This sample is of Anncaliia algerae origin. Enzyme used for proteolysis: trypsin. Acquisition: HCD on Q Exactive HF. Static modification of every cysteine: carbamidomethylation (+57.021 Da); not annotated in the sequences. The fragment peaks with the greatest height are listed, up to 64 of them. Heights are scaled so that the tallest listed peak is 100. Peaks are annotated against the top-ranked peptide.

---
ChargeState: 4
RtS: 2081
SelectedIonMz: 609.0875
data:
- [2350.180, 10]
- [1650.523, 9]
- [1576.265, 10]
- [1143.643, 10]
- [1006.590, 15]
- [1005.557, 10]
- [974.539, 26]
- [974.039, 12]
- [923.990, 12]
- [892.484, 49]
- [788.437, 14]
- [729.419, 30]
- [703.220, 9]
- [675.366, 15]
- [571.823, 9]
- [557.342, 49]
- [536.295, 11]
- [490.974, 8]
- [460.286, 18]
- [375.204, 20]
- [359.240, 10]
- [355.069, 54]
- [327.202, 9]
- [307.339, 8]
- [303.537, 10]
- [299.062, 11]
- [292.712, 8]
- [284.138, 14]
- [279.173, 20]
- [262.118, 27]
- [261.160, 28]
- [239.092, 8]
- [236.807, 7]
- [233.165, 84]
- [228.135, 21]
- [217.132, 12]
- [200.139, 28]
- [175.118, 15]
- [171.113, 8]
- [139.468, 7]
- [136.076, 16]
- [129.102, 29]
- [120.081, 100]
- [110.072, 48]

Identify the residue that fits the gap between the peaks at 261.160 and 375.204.
Here the gap is 114.044, a match for asparagine (N) with its residue mass of 114.043.

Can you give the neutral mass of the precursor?
2432.321 Da, calculated as (m/z − 1.00728) × 4.

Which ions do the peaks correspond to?
175.12: y1 +R; 359.24: y3 +AI; 460.29: y4 +T; 557.34: y5 +P; 279.17: y5^2+; 729.42: y7 +TA; 892.48: y8 +Y; 1005.56: y9 +L; 571.82: y10^2+ +H; 923.99: y16^2+; 261.16: b2 +LF; 375.20: b3 +N; 233.17: a2; 200.14: int. NL-28; 228.14: int. NL; 262.12: int. FN; 327.20: int. NLV; 110.07: imm H; 120.08: imm F; 136.08: imm Y

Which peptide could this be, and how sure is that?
{"LFNLVDKFNVTHLYTAPTAIR": 0.99}

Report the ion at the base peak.
The annotation at m/z 120.081 is imm F, which stands for the immonium ion of phenylalanine.

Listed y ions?
y1, y3, y4, y5, y7, y8, y9, y10 and y16.

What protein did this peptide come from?
acetate--CoA ligase (H312_00033, A0A059F595), residues 233 to 253.